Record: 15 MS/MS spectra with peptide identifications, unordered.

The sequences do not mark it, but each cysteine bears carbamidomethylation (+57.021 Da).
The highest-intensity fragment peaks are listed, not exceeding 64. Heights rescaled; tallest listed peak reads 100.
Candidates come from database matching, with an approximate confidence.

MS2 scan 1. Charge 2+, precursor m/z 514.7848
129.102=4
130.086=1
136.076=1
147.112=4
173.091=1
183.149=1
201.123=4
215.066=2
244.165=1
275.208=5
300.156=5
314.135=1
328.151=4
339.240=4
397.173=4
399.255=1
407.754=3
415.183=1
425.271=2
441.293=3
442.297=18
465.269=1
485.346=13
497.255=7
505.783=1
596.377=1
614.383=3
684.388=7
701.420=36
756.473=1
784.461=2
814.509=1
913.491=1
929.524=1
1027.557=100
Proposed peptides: {"(ac)-GDISEPIKK": 0.99}
Measured neutral mass: 1027.555 Da; Stretches of unproven order: P6-I7
Interpreted peaks:
129.102=4 y1-H2O
130.086=1 y1-NH3
136.076=1 ?
147.112=4 y1
173.091=1 ?
183.149=1 ?
201.123=4 ?
215.066=2 b2
244.165=1 ?
275.208=5 y2
300.156=5 a3
314.135=1 int. SEP
328.151=4 b3
339.240=4 int. PIK
397.173=4 b4-H2O
399.255=1 ?
407.754=3 y7(2+)
415.183=1 b4
425.271=2 ?
441.293=3 ?
442.297=18 ?
465.269=1 y8(2+)
485.346=13 y4
497.255=7 ?
505.783=1 precursor-H2O(2+)
596.377=1 y5-H2O
614.383=3 y5
684.388=7 y6-NH3
701.420=36 y6
756.473=1 ?
784.461=2 ?
814.509=1 y7
913.491=1 ?
929.524=1 y8
1027.557=100 ?

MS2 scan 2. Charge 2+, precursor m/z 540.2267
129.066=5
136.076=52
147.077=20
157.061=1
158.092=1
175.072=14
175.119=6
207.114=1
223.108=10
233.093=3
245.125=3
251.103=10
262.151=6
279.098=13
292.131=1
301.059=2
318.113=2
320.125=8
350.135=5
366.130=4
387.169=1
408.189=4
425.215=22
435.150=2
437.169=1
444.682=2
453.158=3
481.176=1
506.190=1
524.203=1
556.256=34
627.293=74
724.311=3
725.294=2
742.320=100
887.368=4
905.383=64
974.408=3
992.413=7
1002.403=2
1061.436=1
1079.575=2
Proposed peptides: {"SSYDAMYSR": 0.99}
Measured neutral mass: 1078.439 Da; Stretches of unproven order: none
Interpreted peaks:
129.066=5 ?
136.076=52 immonium Y
147.077=20 a2
157.061=1 b2-H2O
158.092=1 y1-NH3
175.072=14 b2
175.119=6 y1
207.114=1 ?
223.108=10 int. SY-CO
233.093=3 int. SY-H2O
245.125=3 y2-NH3
251.103=10 int. SY
262.151=6 y2
279.098=13 int. YD
292.131=1 ?
301.059=2 ?
318.113=2 int. DAM
320.125=8 b3-H2O
350.135=5 int. YDA
366.130=4 int. SYD
387.169=1 ?
408.189=4 y3-NH3
425.215=22 y3
435.150=2 b4-H2O
437.169=1 int. SYDA
444.682=2 y7-NH3(2+)
453.158=3 b4
481.176=1 int. YDAM
506.190=1 b5-H2O
524.203=1 b5
556.256=34 y4
627.293=74 y5
724.311=3 y6-H2O
725.294=2 y6-NH3
742.320=100 y6
887.368=4 y7-H2O
905.383=64 y7
974.408=3 y8-H2O
992.413=7 y8
1002.403=2 ?
1061.436=1 ?
1079.575=2 ?

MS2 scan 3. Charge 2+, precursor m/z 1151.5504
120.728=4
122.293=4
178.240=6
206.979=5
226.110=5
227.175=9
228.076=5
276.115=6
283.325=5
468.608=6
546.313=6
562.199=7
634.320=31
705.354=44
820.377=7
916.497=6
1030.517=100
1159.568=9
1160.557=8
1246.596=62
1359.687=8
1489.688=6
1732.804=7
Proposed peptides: {"LLLDDDEELSEPIDAPSTSSR": 0.90}
Taxon: Trichoplusia ni; Measured neutral mass: 2301.086 Da; Stretches of unproven order: L3-D5, D6-E8, P12-I13, P16-R21
Interpreted peaks:
120.728=4 ?
122.293=4 ?
178.240=6 ?
206.979=5 ?
226.110=5 ?
227.175=9 b2
228.076=5 ?
276.115=6 ?
283.325=5 ?
468.608=6 ?
546.313=6 ?
562.199=7 ?
634.320=31 y6
705.354=44 y7
820.377=7 y8
916.497=6 ?
1030.517=100 y10
1159.568=9 y11
1160.557=8 ?
1246.596=62 y12
1359.687=8 y13
1489.688=6 ?
1732.804=7 y16

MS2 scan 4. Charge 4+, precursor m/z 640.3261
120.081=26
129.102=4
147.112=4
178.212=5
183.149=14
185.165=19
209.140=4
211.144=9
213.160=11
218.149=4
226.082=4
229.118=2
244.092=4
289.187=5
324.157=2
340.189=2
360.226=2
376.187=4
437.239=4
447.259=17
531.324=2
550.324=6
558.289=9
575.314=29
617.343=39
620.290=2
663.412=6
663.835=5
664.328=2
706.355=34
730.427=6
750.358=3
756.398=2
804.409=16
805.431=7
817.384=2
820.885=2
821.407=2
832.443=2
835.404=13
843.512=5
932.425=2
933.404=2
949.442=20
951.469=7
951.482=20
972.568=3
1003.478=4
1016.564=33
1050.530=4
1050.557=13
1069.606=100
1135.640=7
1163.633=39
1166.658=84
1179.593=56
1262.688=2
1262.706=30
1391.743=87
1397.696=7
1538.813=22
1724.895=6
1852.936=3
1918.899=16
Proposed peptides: {"LVPNRHDIAFVEFANEMQSAAAK": 0.99}
Measured neutral mass: 2557.275 Da; Stretches of unproven order: L1-V2, N4-D7, I8-A9
Interpreted peaks:
120.081=26 immonium F
129.102=4 y1-H2O
147.112=4 y1
178.212=5 ?
183.149=14 ?
185.165=19 a2
209.140=4 ?
211.144=9 ?
213.160=11 b2
218.149=4 y2
226.082=4 int. NE-H2O
229.118=2 int. DI
244.092=4 int. NE
289.187=5 y3
324.157=2 ?
340.189=2 ?
360.226=2 y4
376.187=4 int. FVE
437.239=4 ?
447.259=17 y5
531.324=2 ?
550.324=6 ?
558.289=9 y6-NH3
575.314=29 y6
617.343=39 ?
620.290=2 int. PNRHD
663.412=6 ?
663.835=5 ?
664.328=2 ?
706.355=34 y7
730.427=6 ?
750.358=3 y20(3+)
756.398=2 ?
804.409=16 ?
805.431=7 b14(2+)
817.384=2 y8-H2O
820.885=2 ?
821.407=2 ?
832.443=2 b7
835.404=13 y8
843.512=5 ?
932.425=2 y9-NH3
933.404=2 ?
949.442=20 y9
951.469=7 ?
951.482=20 ?
972.568=3 ?
1003.478=4 ?
1016.564=33 b9
1050.530=4 ?
1050.557=13 ?
1069.606=100 ?
1135.640=7 a10
1163.633=39 b10
1166.658=84 ?
1179.593=56 ?
1262.688=2 ?
1262.706=30 b11
1391.743=87 b12
1397.696=7 ?
1538.813=22 b13
1724.895=6 ?
1852.936=3 b16
1918.899=16 ?

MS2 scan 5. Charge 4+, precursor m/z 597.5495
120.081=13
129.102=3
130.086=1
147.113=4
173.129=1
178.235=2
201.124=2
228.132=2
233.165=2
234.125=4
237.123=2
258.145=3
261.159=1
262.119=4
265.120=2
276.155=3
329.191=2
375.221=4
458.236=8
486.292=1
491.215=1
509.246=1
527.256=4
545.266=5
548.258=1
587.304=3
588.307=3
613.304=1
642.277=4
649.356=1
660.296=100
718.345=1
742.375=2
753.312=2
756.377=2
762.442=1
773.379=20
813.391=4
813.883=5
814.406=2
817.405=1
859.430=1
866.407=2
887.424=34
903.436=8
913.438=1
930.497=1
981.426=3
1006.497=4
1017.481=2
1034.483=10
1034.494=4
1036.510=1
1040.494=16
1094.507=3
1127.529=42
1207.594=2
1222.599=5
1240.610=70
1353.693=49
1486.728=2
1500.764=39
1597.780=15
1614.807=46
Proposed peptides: {"RATESDINFLLSHCRPDVEK": 0.99}
Measured neutral mass: 2386.169 Da; Stretches of unproven order: R1-T3, C14-R15, P16-D17
Interpreted peaks:
120.081=13 immonium F
129.102=3 y1-H2O
130.086=1 y1-NH3
147.113=4 y1
173.129=1 int. LS-CO
178.235=2 ?
201.124=2 int. LS
228.132=2 int. IN
233.165=2 int. FL-CO
234.125=4 int. NF-CO
237.123=2 ?
258.145=3 y2-H2O
261.159=1 int. FL
262.119=4 int. NF
265.120=2 ?
276.155=3 y2
329.191=2 b3
375.221=4 y3
458.236=8 b4
486.292=1 ?
491.215=1 ?
509.246=1 ?
527.256=4 b5-H2O
545.266=5 b5
548.258=1 ?
587.304=3 y5
588.307=3 ?
613.304=1 ?
642.277=4 ?
649.356=1 ?
660.296=100 b6
718.345=1 ?
742.375=2 y12-NH3(2+)
753.312=2 ?
756.377=2 ?
762.442=1 ?
773.379=20 b7
813.391=4 ?
813.883=5 b14-H2O(2+)
814.406=2 ?
817.405=1 ?
859.430=1 a8
866.407=2 ?
887.424=34 b8
903.436=8 y7
913.438=1 ?
930.497=1 ?
981.426=3 ?
1006.497=4 a9
1017.481=2 ?
1034.483=10 ?
1034.494=4 b9
1036.510=1 ?
1040.494=16 y8
1094.507=3 ?
1127.529=42 y9
1207.594=2 ?
1222.599=5 y10-H2O
1240.610=70 y10
1353.693=49 y11
1486.728=2 ?
1500.764=39 y12
1597.780=15 y13-NH3
1614.807=46 y13

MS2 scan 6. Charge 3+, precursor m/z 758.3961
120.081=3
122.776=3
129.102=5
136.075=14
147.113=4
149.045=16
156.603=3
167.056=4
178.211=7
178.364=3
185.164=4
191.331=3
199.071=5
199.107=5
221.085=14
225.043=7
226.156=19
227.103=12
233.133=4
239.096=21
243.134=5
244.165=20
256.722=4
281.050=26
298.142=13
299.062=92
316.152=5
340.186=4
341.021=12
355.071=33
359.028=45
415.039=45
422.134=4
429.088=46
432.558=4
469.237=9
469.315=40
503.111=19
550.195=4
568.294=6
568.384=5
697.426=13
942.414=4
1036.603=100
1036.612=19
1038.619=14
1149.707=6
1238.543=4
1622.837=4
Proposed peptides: {"ESVLEQQYM(ox)IPEIEVPKPK": 0.90}
Taxon: Trichoplusia ni; Measured neutral mass: 2272.166 Da; Stretches of unproven order: E1-V3, L4-M9, P11-I13, P16-K17
Interpreted peaks:
120.081=3 ?
122.776=3 ?
129.102=5 y1-H2O
136.075=14 immonium Y
147.113=4 y1
149.045=16 ?
156.603=3 ?
167.056=4 ?
178.211=7 ?
178.364=3 ?
185.164=4 ?
191.331=3 ?
199.071=5 b2-H2O
199.107=5 ?
221.085=14 ?
225.043=7 ?
226.156=19 y2-H2O
227.103=12 ?
233.133=4 ?
239.096=21 ?
243.134=5 ?
244.165=20 y2
256.722=4 ?
281.050=26 ?
298.142=13 b3-H2O
299.062=92 ?
316.152=5 b3
340.186=4 int. IPE
341.021=12 ?
355.071=33 ?
359.028=45 ?
415.039=45 ?
422.134=4 ?
429.088=46 ?
432.558=4 ?
469.237=9 ?
469.315=40 y4
503.111=19 ?
550.195=4 ?
568.294=6 ?
568.384=5 y5
697.426=13 y6
942.414=4 ?
1036.603=100 y9
1036.612=19 ?
1038.619=14 ?
1149.707=6 y10
1238.543=4 ?
1622.837=4 ?

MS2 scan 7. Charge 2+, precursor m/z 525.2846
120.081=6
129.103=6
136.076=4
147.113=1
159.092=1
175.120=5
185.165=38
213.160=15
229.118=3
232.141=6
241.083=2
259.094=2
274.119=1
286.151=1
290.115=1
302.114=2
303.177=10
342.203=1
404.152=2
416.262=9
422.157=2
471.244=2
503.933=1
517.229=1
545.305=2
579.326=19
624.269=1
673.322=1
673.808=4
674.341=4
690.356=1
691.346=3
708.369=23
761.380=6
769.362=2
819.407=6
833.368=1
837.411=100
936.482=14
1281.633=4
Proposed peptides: {"LVEEYLAGR": 0.99}
Taxon: Trichoplusia ni; Measured neutral mass: 1048.555 Da; Stretches of unproven order: none
Interpreted peaks:
120.081=6 ?
129.103=6 ?
136.076=4 immonium Y
147.113=1 ?
159.092=1 ?
175.120=5 y1
185.165=38 a2
213.160=15 b2
229.118=3 int. VE
232.141=6 y2
241.083=2 int. EE-H2O
259.094=2 int. EE
274.119=1 ?
286.151=1 y3-NH3
290.115=1 ?
302.114=2 ?
303.177=10 y3
342.203=1 b3
404.152=2 ?
416.262=9 y4
422.157=2 int. EEY
471.244=2 b4
503.933=1 ?
517.229=1 ?
545.305=2 ?
579.326=19 y5
624.269=1 ?
673.322=1 ?
673.808=4 ?
674.341=4 ?
690.356=1 y6-H2O
691.346=3 y6-NH3
708.369=23 y6
761.380=6 ?
769.362=2 ?
819.407=6 y7-H2O
833.368=1 ?
837.411=100 y7
936.482=14 y8
1281.633=4 ?

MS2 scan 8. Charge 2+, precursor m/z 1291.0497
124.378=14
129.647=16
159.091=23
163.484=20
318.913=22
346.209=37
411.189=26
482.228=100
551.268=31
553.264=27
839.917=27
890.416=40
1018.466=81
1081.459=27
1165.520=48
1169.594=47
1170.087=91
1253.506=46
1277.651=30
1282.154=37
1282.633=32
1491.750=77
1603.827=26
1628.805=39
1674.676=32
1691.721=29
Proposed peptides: {"(pyro)-QLADAAEAHQFYGDANESESWMK": 0.90}
Taxon: Trichoplusia ni; Measured neutral mass: 2580.085 Da; Stretches of unproven order: Q1-D4, E7-H9, G13-D14, A15-E19, S20-K23
Interpreted peaks:
124.378=14 ?
129.647=16 ?
159.091=23 immonium W
163.484=20 ?
318.913=22 ?
346.209=37 ?
411.189=26 b4
482.228=100 b5
551.268=31 y4
553.264=27 b6
839.917=27 ?
890.416=40 b9
1018.466=81 b10
1081.459=27 y9
1165.520=48 b11
1169.594=47 ?
1170.087=91 ?
1253.506=46 y11
1277.651=30 ?
1282.154=37 ?
1282.633=32 ?
1491.750=77 ?
1603.827=26 ?
1628.805=39 ?
1674.676=32 y14-NH3
1691.721=29 y14

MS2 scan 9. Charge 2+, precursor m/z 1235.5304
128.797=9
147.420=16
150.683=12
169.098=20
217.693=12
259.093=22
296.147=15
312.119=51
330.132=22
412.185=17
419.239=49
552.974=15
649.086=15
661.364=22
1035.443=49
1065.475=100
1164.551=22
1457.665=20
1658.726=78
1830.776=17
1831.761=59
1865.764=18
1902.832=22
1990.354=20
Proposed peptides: {"EEAAPAAGDSDYEVSSDDELPFR": 0.90}
Taxon: Trichoplusia ni; Measured neutral mass: 2469.046 Da; Stretches of unproven order: P5-A7, G8-D9, S10-E13, S15-D18, E19-L20, P21-R23
Interpreted peaks:
128.797=9 ?
147.420=16 ?
150.683=12 ?
169.098=20 int. AP
217.693=12 ?
259.093=22 b2
296.147=15 ?
312.119=51 b3-H2O
330.132=22 b3
412.185=17 int. PAAGD
419.239=49 y3
552.974=15 ?
649.086=15 ?
661.364=22 y5
1035.443=49 y19(2+)
1065.475=100 y9
1164.551=22 y10
1457.665=20 ?
1658.726=78 y14
1830.776=17 y16
1831.761=59 ?
1865.764=18 ?
1902.832=22 ?
1990.354=20 ?

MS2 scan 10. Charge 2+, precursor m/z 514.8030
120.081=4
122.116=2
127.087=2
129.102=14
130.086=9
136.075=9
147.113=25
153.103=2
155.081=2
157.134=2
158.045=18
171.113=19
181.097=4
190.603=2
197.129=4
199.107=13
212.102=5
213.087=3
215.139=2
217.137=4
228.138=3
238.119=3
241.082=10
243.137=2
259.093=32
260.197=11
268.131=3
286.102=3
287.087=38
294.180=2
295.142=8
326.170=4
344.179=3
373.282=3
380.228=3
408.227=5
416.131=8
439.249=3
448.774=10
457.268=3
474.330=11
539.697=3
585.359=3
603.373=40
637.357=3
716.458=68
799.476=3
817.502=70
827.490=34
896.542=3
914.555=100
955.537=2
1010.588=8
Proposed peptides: {"GGPTLETLLK": 0.99}
Taxon: Trichoplusia ni; Measured neutral mass: 1027.591 Da; Stretches of unproven order: none
Interpreted peaks:
120.081=4 ?
122.116=2 ?
127.087=2 int. GP-CO
129.102=14 y1-H2O
130.086=9 y1-NH3
136.075=9 ?
147.113=25 y1
153.103=2 ?
155.081=2 int. GP
157.134=2 ?
158.045=18 ?
171.113=19 int. PT-CO
181.097=4 int. PT-H2O
190.603=2 ?
197.129=4 int. TL-H2O
199.107=13 int. PT
212.102=5 b3
213.087=3 ?
215.139=2 int. TL
217.137=4 ?
228.138=3 ?
238.119=3 ?
241.082=10 ?
243.137=2 int. LE
259.093=32 ?
260.197=11 y2
268.131=3 ?
286.102=3 ?
287.087=38 ?
294.180=2 ?
295.142=8 b4-H2O
326.170=4 int. TLE-H2O
344.179=3 int. TLE
373.282=3 y3
380.228=3 ?
408.227=5 b5-H2O
416.131=8 ?
439.249=3 ?
448.774=10 y8-H2O(2+)
457.268=3 int. LETL
474.330=11 y4
539.697=3 ?
585.359=3 y5-H2O
603.373=40 y5
637.357=3 ?
716.458=68 y6
799.476=3 ?
817.502=70 y7
827.490=34 ?
896.542=3 y8-H2O
914.555=100 y8
955.537=2 ?
1010.588=8 ?

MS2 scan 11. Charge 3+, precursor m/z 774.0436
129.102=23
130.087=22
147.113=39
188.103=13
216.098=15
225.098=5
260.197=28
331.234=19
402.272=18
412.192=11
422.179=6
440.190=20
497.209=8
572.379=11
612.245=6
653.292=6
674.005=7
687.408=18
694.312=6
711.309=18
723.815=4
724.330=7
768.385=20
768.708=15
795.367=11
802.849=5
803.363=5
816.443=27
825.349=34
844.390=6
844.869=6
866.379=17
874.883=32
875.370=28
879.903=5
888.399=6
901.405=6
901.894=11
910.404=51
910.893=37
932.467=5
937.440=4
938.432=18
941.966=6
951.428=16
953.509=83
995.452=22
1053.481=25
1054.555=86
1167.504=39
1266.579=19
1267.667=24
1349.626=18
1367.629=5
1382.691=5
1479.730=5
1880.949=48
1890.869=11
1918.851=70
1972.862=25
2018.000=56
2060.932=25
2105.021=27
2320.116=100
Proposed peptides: {"NTSHGDVNLDNVTHEDAVAALK": 0.99}
Measured neutral mass: 2319.109 Da; Stretches of unproven order: N1-T2
Interpreted peaks:
129.102=23 y1-H2O
130.087=22 y1-NH3
147.113=39 y1
188.103=13 a2
216.098=15 b2
225.098=5 int. SH
260.197=28 y2
331.234=19 y3
402.272=18 y4
412.192=11 a4
422.179=6 b4-H2O
440.190=20 b4
497.209=8 b5
572.379=11 y6
612.245=6 b6
653.292=6 ?
674.005=7 ?
687.408=18 y7
694.312=6 ?
711.309=18 b7
723.815=4 ?
724.330=7 ?
768.385=20 ?
768.708=15 ?
795.367=11 ?
802.849=5 ?
803.363=5 ?
816.443=27 y8
825.349=34 b8
844.390=6 ?
844.869=6 ?
866.379=17 b16-NH3(2+)
874.883=32 b16(2+)
875.370=28 ?
879.903=5 ?
888.399=6 ?
901.405=6 b17-H2O(2+)
901.894=11 b17-NH3(2+)
910.404=51 b17(2+)
910.893=37 ?
932.467=5 y18-NH3(2+)
937.440=4 ?
938.432=18 b9
941.966=6 ?
951.428=16 b18-NH3(2+)
953.509=83 y9
995.452=22 b19(2+)
1053.481=25 ?
1054.555=86 y10
1167.504=39 b11
1266.579=19 b12
1267.667=24 y12
1349.626=18 b13-H2O
1367.629=5 b13
1382.691=5 y13
1479.730=5 ?
1880.949=48 y18
1890.869=11 a18
1918.851=70 b18
1972.862=25 b19-NH3
2018.000=56 y19
2060.932=25 b20
2105.021=27 y20
2320.116=100 precursor

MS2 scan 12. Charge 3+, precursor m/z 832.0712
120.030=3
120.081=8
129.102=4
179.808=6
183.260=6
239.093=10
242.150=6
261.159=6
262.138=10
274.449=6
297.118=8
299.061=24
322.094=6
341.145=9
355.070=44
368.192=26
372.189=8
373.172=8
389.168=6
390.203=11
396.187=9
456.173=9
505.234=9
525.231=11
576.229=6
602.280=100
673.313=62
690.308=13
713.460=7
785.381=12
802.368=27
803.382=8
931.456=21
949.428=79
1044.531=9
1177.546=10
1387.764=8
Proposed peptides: {"EQGVEFLQLATTDIFEAPDQDK": 0.99}
Measured neutral mass: 2493.192 Da; Stretches of unproven order: E1-F6, A10-T12, D13-I14, D21-K22
Interpreted peaks:
120.030=3 ?
120.081=8 immonium F
129.102=4 y1-H2O
179.808=6 ?
183.260=6 ?
239.093=10 ?
242.150=6 int. LQ
261.159=6 int. FL
262.138=10 y2
274.449=6 ?
297.118=8 b3-H2O
299.061=24 ?
322.094=6 ?
341.145=9 int. PDQ
355.070=44 ?
368.192=26 ?
372.189=8 y3-H2O
373.172=8 y3-NH3
389.168=6 int. ATTD
390.203=11 y3
396.187=9 b4-H2O
456.173=9 int. PDQD
505.234=9 y4
525.231=11 b5-H2O
576.229=6 ?
602.280=100 y5
673.313=62 y6
690.308=13 b6
713.460=7 ?
785.381=12 b7-H2O
802.368=27 y7
803.382=8 b7
931.456=21 b8
949.428=79 y8
1044.531=9 b9
1177.546=10 y10
1387.764=8 ?

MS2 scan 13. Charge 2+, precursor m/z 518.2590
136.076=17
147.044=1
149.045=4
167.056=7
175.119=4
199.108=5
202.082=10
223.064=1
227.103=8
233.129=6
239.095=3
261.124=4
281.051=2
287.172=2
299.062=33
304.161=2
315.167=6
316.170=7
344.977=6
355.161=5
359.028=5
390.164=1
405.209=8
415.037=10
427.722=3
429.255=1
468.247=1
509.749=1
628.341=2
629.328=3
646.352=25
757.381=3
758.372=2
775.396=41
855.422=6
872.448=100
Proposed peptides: {"YPEQLTER": 0.99}
Taxon: Trichoplusia ni; Measured neutral mass: 1034.503 Da; Stretches of unproven order: Q4-L5
Interpreted peaks:
136.076=17 immonium Y
147.044=1 ?
149.045=4 ?
167.056=7 ?
175.119=4 y1
199.108=5 int. PE-CO
202.082=10 ?
223.064=1 ?
227.103=8 int. PE
233.129=6 a2
239.095=3 ?
261.124=4 b2
281.051=2 ?
287.172=2 ?
299.062=33 ?
304.161=2 y2
315.167=6 y5-NH3(2+)
316.170=7 ?
344.977=6 ?
355.161=5 int. PEQ
359.028=5 ?
390.164=1 b3
405.209=8 y3
415.037=10 ?
427.722=3 y7-H2O(2+)
429.255=1 ?
468.247=1 int. PEQL
509.749=1 precursor-NH3(2+)
628.341=2 y5-H2O
629.328=3 y5-NH3
646.352=25 y5
757.381=3 y6-H2O
758.372=2 y6-NH3
775.396=41 y6
855.422=6 y7-NH3
872.448=100 y7

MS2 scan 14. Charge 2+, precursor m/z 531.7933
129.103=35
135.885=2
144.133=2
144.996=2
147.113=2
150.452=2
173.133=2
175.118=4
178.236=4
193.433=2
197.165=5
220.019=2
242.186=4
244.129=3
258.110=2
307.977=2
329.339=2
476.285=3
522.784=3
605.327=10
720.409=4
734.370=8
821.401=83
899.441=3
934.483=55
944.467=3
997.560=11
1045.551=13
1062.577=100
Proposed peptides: {"KLSEESLTR": 0.99}
Measured neutral mass: 1061.572 Da; Stretches of unproven order: S6-T8
Interpreted peaks:
129.103=35 ?
135.885=2 ?
144.133=2 ?
144.996=2 ?
147.113=2 ?
150.452=2 ?
173.133=2 ?
175.118=4 y1
178.236=4 ?
193.433=2 ?
197.165=5 ?
220.019=2 ?
242.186=4 b2
244.129=3 ?
258.110=2 ?
307.977=2 ?
329.339=2 ?
476.285=3 y4
522.784=3 precursor-H2O(2+)
605.327=10 y5
720.409=4 ?
734.370=8 y6
821.401=83 y7
899.441=3 ?
934.483=55 y8
944.467=3 ?
997.560=11 ?
1045.551=13 ?
1062.577=100 precursor

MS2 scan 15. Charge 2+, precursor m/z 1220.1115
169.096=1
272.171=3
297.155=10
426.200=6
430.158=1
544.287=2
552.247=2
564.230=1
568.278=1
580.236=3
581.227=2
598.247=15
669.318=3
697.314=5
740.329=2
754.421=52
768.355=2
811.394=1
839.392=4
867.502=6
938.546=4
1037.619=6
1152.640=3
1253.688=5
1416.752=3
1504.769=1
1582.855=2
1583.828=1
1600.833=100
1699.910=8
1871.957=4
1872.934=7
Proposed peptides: {"AAPAQEGDVPSYTDVAIPLGSQPR": 0.99}
Taxon: Trichoplusia ni; Measured neutral mass: 2438.208 Da; Stretches of unproven order: A1-E6, G7-D8, P10-S11, P18-L19, G20-Q22, P23-R24
Interpreted peaks:
169.096=1 int. AP
272.171=3 y2
297.155=10 int. PAQ
426.200=6 int. PAQE
430.158=1 int. QEGD
544.287=2 y5
552.247=2 ?
564.230=1 int. PSYTD
568.278=1 b6
580.236=3 ?
581.227=2 ?
598.247=15 int. PAQEGD
669.318=3 ?
697.314=5 ?
740.329=2 b8
754.421=52 y7
768.355=2 ?
811.394=1 a9
839.392=4 b9
867.502=6 y8
938.546=4 y9
1037.619=6 y10
1152.640=3 y11
1253.688=5 y12
1416.752=3 y13
1504.769=1 ?
1582.855=2 ?
1583.828=1 y15-NH3
1600.833=100 y15
1699.910=8 y16
1871.957=4 y18
1872.934=7 ?

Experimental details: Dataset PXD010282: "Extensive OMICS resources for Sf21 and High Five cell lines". The study covers Spodoptera frugiperda and Trichoplusia ni. For digestion, trypsin was used. These are deconvoluted peaks, so an ion of higher charge, the precursor included, can appear at its 1+ m/z.